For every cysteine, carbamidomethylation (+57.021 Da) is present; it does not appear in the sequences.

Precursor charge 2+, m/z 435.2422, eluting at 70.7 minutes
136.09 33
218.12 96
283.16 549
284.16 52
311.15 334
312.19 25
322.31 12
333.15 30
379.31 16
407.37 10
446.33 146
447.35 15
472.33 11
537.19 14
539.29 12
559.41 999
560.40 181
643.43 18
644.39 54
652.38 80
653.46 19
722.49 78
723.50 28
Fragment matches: immonium Y at 136.09; y2+ at 218.12; a2+ at 283.16; b2+ at 311.15; y3+ at 333.15; y4+ at 446.33; y4+ 13C at 447.35; y5+ at 559.41; y5+ 13C at 560.40; b5+ at 652.38; b5+ 13C at 653.46; y6+ at 722.49
Peptide: FYLLDAK
Reliability: confident, 99%
PTMs: none
Chemical formula: C43H64N8O11
Theoretical neutral mass: 868.4695 Da
Mass error: +0.5 ppm
Explained intensity: 91%
Bond coverage: 5 of 6
Source protein: Nucleoside phosphorylase domain-containing protein (mhp473, Q600I2)
Residues: 104-110

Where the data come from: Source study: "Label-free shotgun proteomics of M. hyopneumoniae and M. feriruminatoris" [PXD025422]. Species listed for the study: Mesomycoplasma hyopneumoniae 232 and Mycoplasma feriruminatoris. Sample details: strain: 232; material: cells; medium: Hayflick medium without glucose with 0.5% sodium pyruvate; time: 48 h growth. Digest: trypsin. These are CID spectra acquired on LTQ Orbitrap Velos. Expect fragment mass errors of up to 0.5 m/z.